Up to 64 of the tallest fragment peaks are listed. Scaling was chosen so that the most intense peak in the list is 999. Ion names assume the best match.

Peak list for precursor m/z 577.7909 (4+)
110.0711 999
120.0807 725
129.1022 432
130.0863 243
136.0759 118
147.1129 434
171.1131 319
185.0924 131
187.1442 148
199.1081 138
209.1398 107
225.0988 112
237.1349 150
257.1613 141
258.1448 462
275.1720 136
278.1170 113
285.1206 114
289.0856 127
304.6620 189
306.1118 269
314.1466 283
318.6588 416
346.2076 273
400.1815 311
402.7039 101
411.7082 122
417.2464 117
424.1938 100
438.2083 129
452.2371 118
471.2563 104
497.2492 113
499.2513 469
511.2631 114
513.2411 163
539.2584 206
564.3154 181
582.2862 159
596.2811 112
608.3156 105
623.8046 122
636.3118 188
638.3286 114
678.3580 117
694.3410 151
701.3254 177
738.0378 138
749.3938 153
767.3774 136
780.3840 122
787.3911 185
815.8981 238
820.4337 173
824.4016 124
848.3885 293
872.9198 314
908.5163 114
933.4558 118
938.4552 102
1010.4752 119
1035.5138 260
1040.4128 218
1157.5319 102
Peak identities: 110.07 [imm. H]; 120.08 [imm. F]; 499.25 [b5]; 258.14 [a3]; 147.11 [y1]; 129.10 [y1-H2O]; 318.66 [b6 2+]; 171.11 [a2]; 872.92 [b18 2+]; 400.18 [b4]; 346.21 [y3]; 1035.51 [y10]; 130.09 [y1-NH3]; 815.90 [b17 2+]; 636.31 [b6]; 787.39 [y16 2+]; 564.32 [y5]; 820.43 [y8]; 582.29 [b18 3+]; 749.39 [y7]; 694.34 [y14 2+]; 237.13 [int VH]; 257.16 [y2-H2O]; 199.11 [b2]; 275.17 [y2]; 438.21 [int SNVH]; 780.38 [b16 2+]; 411.71 [b8 2+]; 452.24 [b9-H2O 2+]; 678.36 [y6]; 417.25 [y4]; 225.10 [int SH]; 209.14 [int VH-CO]; 608.32 [a6]; 471.26 [a5]; 402.70 [b8-H2O 2+]; 424.19 [int HSQA]
Ranking:
1. PTSNVHVSVAGSHSQAANFAAQK | 0.99
Modified residues: none | Elemental formula: C98H154N32O33 | Precursor mass error: -0.5 ppm | Backbone bonds with an ion: 16 of 22 | Organism: Homo sapiens | Observed mass: 2307.134 Da

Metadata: Sample source (organism): Homo sapiens. Conditions of this sample: clinical group: histologically normal; time: adult; material: natural killer cells; extract: SDS-PAGE gel protein fractionation; method: gel fractionation, LTQ Orbitrap Elite; fraction: 12. Peptides were produced with trypsin as the protease. Fragmentation technique: HCD.